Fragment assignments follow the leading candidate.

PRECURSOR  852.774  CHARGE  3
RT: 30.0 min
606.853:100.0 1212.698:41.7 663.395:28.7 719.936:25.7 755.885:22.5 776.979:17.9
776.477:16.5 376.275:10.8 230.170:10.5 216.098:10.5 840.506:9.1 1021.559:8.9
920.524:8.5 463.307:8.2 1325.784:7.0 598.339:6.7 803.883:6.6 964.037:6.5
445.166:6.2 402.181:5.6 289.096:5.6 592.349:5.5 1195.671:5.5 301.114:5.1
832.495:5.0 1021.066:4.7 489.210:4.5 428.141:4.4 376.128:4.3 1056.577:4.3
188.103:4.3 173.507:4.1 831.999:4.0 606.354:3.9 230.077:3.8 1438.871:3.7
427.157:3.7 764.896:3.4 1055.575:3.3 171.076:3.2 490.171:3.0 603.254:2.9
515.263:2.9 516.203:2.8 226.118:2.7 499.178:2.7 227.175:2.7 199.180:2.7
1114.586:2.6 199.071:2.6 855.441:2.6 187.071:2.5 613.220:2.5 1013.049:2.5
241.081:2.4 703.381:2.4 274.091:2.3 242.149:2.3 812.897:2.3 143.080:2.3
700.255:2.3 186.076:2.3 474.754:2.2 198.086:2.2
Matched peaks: y1 = 376.275, y8 = 1212.698, y8²⁺ = 606.853, y9 = 1325.784, y9²⁺ = 663.395, y10 = 1438.871, y10²⁺ = 719.936, y11²⁺ = 776.477, y12²⁺ = 840.506, y13²⁺ = 920.524, y14²⁺ = 964.037, y15²⁺ = 1021.066, y16²⁺ = 1056.577, b2 = 216.098, b4 = 445.166, b5 = 516.203, y8-NH3 = 1195.671, y8-NH3²⁺ = 598.339, y12-NH3²⁺ = 831.999, b2-H2O = 198.086, b2-NH3 = 199.071, b4-H2O = 427.157, b4-NH3 = 428.141, b5-NH3 = 499.178, b6-NH3 = 613.220, b7-NH3 = 700.255, a2 = 188.103, internal-DA = 187.071, internal-II-CO = 199.180, internal-PQ = 226.118, internal-II = 227.175, internal-ND = 230.077, internal-QI = 242.149, internal-C[Carbamidomethyl]Q = 289.096, internal-NDA = 301.114, internal-SC[Carbamidomethyl]Q = 376.128, internal-C[Carbamidomethyl]QI = 402.181, internal-SC[Carbamidomethyl]QI = 489.210, internal-NSC[Carbamidomethyl]Q = 490.171, internal-C[Carbamidomethyl]QII = 515.263, intact tag = 230.170, y11²⁺ iso1 = 776.979, y12-NH3²⁺ iso1 = 832.495, y15²⁺ iso1 = 1021.559
Best candidate: NTNDANSC[Carbamidomethyl]QIIIPQNQVNRK[TMT6plex] [99%]
PTMs: carbamidomethylation on C8 and a TMT 6/10/11-plex tag on K20
Matched intensity: 83%
Cleavages seen: 11 of 19

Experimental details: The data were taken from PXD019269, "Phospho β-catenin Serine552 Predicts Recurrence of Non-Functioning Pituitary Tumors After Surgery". Organism(s): Homo sapiens. Experimental condition: material: pituitary tumour tissue; clinical group: non-functioning pituitary tumour; extract: TiO2 phosphopeptide enrichment; tmt channels: non-invasive/non-recurrent (126), invasive (127, 129), recurrent (130); fraction: bRPLC fraction 12. Proteins were digested with trypsin. Acquired on LTQ Orbitrap with HCD.